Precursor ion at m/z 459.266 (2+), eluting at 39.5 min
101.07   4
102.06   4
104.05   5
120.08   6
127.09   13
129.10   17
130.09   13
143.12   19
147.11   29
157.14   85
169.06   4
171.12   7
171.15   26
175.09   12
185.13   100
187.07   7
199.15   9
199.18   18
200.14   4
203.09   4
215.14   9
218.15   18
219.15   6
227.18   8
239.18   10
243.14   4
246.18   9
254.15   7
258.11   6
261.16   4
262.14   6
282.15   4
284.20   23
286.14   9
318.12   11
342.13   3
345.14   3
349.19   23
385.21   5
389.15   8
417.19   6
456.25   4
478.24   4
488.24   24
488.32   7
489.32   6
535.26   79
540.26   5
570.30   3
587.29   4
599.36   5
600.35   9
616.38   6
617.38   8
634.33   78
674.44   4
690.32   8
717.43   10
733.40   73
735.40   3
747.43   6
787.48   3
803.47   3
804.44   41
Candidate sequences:
  LAVVGEMAK, probability 0.99
Modifications: none
Elemental formula: C40H72N10O12S
Theoretical neutral mass: 916.5052 Da
Explained intensity: 75%
Cleavages seen: 8 of 8
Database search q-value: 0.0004
From protein: 6-phospho-beta-glucosidase (RAK27_10785, A0AAW9JV47)
Position in protein: 49-57
Protein's organism: Carnobacterium maltaromaticum
Precursor neutral mass: 916.517 Da
Matched peaks:
102.06 → immonium E
104.05 → immonium M
129.10 → y1-H2O
130.09 → y1-NH3
143.12 → internal AV-CO
147.11 → y1
157.14 → a2
169.06 → internal GE-H2O
171.12 → internal AV
171.15 → internal VV-CO
175.09 → internal MA-CO
185.13 → b2
187.07 → internal GE
199.15 → internal VV
200.14 → y2-H2O
203.09 → internal MA
218.15 → y2
284.20 → b3
286.14 → internal VGE
318.12 → internal GEM
349.19 → y3
385.21 → internal VVGE
389.15 → internal GEMA
417.19 → internal VGEM
478.24 → y4
535.26 → y5
634.33 → y6
733.40 → y7
804.44 → y8

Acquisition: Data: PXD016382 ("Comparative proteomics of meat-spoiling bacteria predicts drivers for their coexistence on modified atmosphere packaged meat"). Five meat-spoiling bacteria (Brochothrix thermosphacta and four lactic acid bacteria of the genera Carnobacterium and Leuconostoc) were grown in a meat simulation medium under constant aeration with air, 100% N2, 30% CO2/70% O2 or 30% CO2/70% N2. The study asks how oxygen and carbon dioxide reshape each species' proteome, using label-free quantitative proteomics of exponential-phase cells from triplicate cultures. The sample: material: bacterial cells; medium: meat simulation medium; time: exponential growth phase. The protease here was trypsin. Instrument = Q Exactive HF-X; fragmentation = HCD.